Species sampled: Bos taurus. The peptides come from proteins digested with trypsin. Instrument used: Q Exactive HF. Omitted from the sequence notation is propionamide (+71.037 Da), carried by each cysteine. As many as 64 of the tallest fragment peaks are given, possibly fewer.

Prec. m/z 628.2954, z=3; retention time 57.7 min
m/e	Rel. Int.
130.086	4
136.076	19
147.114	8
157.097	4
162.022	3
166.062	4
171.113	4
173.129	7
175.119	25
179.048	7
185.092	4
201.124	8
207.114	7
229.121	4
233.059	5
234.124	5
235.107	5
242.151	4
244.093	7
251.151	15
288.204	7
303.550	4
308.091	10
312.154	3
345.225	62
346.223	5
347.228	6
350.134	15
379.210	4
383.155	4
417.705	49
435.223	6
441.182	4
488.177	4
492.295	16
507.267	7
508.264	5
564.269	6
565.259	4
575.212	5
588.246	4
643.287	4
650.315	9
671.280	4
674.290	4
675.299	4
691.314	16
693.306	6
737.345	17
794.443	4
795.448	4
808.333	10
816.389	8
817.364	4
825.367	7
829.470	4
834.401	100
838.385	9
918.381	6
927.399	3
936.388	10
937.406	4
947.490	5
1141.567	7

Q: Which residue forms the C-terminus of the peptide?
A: Lysine (K).

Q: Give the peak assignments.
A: 147.11 (y1 +K), 347.23 (y3 +SL), 650.32 (y5 +CE), 737.35 (y6 +S), 834.40 (y7 +P), 417.71 (y7^2), 947.49 (y8 +L), 235.11 (b2 +YA), 350.13 (b3 +D), 564.27 (b5 +LT), 693.31 (b6 +E), 808.33 (b7 +D), 936.39 (b8 +Q), 130.09 (y1-17), 816.39 (y7-18), 817.36 (y7-17), 675.30 (b6-18), 918.38 (b8-18), 207.11 (a2), 157.10 (internal PS-28), 173.13 (internal SL-28), 185.09 (internal PS), 201.12 (internal SL), 242.15 (internal QL), 244.09 (internal DQ), 488.18 (internal PSCE), 575.21 (internal PSCES), 136.08 (imm Y)

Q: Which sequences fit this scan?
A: YADLTEDQLPSCESLK
Estimated confidence: 99%

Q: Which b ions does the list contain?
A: b2, b3, b5, b6, b7 and b8.

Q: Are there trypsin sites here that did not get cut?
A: No.